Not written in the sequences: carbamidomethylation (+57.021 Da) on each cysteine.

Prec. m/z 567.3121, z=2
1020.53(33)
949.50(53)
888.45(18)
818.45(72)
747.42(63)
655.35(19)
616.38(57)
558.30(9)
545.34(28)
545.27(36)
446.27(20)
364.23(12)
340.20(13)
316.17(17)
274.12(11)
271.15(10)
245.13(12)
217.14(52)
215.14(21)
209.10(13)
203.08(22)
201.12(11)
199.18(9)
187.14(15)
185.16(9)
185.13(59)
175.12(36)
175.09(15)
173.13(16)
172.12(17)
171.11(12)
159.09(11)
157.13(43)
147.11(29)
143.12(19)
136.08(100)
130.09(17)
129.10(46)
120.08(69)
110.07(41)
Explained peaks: y1+ +R (175.12), y4+ +ASI (446.27), y5+ +V (545.34), y6+ +A (616.38), y7+ +M (747.42), y8+ +A (818.45), y9+ +M (949.50), y10+ +A (1020.53), b2+ +IA (185.13), b3+ +M (316.17), a2+ (157.13), internal-AV-CO (143.12), internal-AV (171.11), internal-SI-CO (173.13), internal-AM-CO (175.09), internal-SI (201.12), internal-AM (203.08), internal-AMA (274.12)
Potential peptides:
* IAMAMAVASIR, 0.99
Calculated mass: 1132.6097 Da
Backbone bonds with an ion: 8 of 10
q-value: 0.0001
From protein: 3-phosphoshikimate 1-carboxyvinyltransferase (aroA, A0A857DH14)
Species: Dehalobacter restrictus
Measured neutral mass: 1132.610 Da

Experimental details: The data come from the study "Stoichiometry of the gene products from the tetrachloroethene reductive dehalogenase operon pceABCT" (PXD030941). Organism: Dehalobacter restrictus. The protein sample was treated with trypsin for digestion. Instrument: Orbitrap Exploris 480, HCD.